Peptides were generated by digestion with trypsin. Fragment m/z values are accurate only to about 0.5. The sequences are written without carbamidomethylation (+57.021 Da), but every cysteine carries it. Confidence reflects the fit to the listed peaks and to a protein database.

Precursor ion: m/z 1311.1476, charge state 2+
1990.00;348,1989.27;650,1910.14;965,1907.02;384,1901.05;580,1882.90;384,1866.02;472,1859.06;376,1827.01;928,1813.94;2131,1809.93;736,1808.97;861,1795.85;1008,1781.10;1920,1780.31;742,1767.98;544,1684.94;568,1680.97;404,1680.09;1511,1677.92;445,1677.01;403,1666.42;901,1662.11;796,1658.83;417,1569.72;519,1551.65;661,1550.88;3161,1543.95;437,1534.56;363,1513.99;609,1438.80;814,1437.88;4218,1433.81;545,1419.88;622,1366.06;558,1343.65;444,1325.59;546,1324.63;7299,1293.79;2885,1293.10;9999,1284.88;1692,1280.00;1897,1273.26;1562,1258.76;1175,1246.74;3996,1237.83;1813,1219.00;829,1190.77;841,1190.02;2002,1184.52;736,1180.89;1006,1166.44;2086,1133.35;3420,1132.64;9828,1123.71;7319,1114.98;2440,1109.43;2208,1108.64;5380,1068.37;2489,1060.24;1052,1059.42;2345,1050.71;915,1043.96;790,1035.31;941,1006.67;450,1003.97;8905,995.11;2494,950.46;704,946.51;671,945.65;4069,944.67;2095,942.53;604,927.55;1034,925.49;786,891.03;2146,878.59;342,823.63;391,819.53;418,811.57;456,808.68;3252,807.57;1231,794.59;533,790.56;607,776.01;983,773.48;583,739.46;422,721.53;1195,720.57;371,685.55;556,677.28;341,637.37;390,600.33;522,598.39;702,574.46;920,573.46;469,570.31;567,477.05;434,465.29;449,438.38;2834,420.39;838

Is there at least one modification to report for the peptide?
Yes. Modification list: a heavy SILAC label on K18 and a heavy SILAC label on R22.

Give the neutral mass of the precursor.
Taking the proton mass 1.00728 off the m/z and then multiplying by 2 gives 2620.281 Da.

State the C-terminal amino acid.
The residue is arginine (R).

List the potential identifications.
EIDEQPETELLSEYHSFK[Label:13C(6)15N(2)]PVGR[Label:13C(6)15N(4)] 99%

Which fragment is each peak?
438.38 -> y4, 574.46 -> y5, 721.53 -> y6, 808.68 -> y7, 945.65 -> y8, 1108.64 -> y9, 1237.83 -> y10, 1324.63 -> y11, 1437.88 -> y12, 1550.88 -> y13, 776.01 -> y13^2+, 1680.09 -> y14, 1781.10 -> y15, 891.03 -> y15^2+, 1910.14 -> y16, 1003.97 -> y17^2+, 1068.37 -> y18^2+, 1132.64 -> y19^2+, 1246.74 -> y21^2+, 942.53 -> b8, 1184.52 -> b10, 1513.99 -> b13, 1677.01 -> b14, 1813.94 -> b15, 1901.05 -> b16, 420.39 -> y4-18, 790.56 -> y7-18, 927.55 -> y8-18, 1419.88 -> y12-18, 1662.11 -> y14-18, 1989.27 -> y17-18, 995.11 -> y17-18^2+, 1123.71 -> y19-18^2+, 598.39 -> b5-17, 823.63 -> b7-18, 925.49 -> b8-17, 1166.44 -> b10-18, 1658.83 -> b14-18, 1795.85 -> b15-18, 1882.90 -> b16-18, 946.51 -> y8 13C, 1325.59 -> y11 13C, 1438.80 -> y12 13C, 1677.92 -> b14 13C, 1680.97 -> y14 13C

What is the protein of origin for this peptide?
DNA-directed RNA polymerase subunit omega (rpoZ, P66725), residues 29 to 50.